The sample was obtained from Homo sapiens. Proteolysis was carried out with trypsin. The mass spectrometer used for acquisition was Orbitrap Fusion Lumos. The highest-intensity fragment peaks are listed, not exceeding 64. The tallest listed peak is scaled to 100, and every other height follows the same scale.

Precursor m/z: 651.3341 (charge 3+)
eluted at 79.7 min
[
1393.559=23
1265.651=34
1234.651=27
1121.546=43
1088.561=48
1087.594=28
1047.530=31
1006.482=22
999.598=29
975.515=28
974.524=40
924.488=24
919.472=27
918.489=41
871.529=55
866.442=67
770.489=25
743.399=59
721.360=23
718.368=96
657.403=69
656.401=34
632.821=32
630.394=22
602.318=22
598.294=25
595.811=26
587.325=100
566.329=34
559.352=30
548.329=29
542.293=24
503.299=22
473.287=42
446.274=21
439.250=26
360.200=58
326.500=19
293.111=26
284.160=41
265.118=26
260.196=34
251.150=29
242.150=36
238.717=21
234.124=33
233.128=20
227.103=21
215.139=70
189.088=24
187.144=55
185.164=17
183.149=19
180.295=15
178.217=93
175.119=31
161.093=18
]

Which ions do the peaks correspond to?
175.119 y1 | 360.200 y3 | 473.287 y4 | 587.325 y5 | 718.368 y6 | 918.489 y8 | 1047.530 y9 | 1121.546 b9 | 1234.651 b10

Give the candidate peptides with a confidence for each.
KKENELYESLMNIANR [confident, 99%]

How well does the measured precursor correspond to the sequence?
The expected m/z is 651.3350, making the error -1.5 ppm.

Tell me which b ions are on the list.
b9 and b10.